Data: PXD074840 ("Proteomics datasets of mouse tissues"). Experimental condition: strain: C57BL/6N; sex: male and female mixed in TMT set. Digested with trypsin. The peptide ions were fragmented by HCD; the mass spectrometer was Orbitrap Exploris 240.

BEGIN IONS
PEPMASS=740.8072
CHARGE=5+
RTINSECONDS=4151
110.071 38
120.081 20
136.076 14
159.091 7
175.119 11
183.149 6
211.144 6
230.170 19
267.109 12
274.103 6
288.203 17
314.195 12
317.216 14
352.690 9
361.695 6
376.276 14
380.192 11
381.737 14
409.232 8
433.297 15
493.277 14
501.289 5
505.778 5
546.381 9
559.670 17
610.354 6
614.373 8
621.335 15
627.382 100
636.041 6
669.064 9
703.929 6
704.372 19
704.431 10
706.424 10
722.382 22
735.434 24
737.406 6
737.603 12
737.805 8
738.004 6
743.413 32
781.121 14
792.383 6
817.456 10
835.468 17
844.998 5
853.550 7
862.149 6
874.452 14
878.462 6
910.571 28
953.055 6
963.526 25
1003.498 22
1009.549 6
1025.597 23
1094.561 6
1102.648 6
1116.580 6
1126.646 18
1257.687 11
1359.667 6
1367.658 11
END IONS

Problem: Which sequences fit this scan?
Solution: (+229.16)-AAELEMELNEHSLVIDTLK(+229.16)EVDETRK(+229.16)
Certainty: 99%
Could also be: none close

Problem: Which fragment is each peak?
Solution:
y1: 376.276
y3^2: 317.216
y4^2: 381.737
y10^3: 559.670
y12^2: 953.055
y14^3: 706.424
y15^2: 1102.648
y15^3: 735.434
y16^3: 781.121
y18^3: 862.149
b3: 501.289
b4: 614.373
b5: 743.413
b6: 874.452
b7: 1003.498
b8: 1116.580
b10: 1359.667
b12^2: 792.383
p-NH3^5: 737.406
imm(H): 110.071
cleaved tag: 230.170
p-NH3^5 iso1: 737.603
p-NH3^5 iso2: 737.805
p-NH3^5 iso3: 738.004

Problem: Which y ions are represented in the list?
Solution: y1, y3, y4, y10, y12, y14, y15, y16 and y18.

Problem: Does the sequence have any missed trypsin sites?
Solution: Missed sites: 2, after K19 and R25.

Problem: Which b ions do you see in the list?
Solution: b3, b4, b5, b6, b7, b8, b10 and b12.